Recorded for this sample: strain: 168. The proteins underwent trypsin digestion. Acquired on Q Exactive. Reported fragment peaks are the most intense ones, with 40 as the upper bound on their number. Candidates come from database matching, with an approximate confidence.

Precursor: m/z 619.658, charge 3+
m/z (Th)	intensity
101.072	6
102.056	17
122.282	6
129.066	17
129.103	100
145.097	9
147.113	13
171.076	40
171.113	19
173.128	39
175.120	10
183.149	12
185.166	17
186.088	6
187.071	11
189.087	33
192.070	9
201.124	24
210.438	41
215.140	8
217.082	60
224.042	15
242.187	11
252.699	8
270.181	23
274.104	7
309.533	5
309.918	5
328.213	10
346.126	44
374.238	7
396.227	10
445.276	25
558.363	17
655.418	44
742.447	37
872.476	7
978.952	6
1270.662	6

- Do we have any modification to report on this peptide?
  No.

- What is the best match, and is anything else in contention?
  TDEIKPSGTGESPLANIK
Match probability: 0.99

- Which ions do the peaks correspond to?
  102.06 = imm. E, 129.10 = y1-H2O, 147.11 = y1, 189.09 = a2, 217.08 = b2, 242.19 = y2-H2O, 274.10 = int GES, 328.21 = y6++, 346.13 = b3, 374.24 = y3, 396.23 = int PLAN, 445.28 = y4, 558.36 = y5, 655.42 = y6, 742.45 = y7, 1270.66 = y13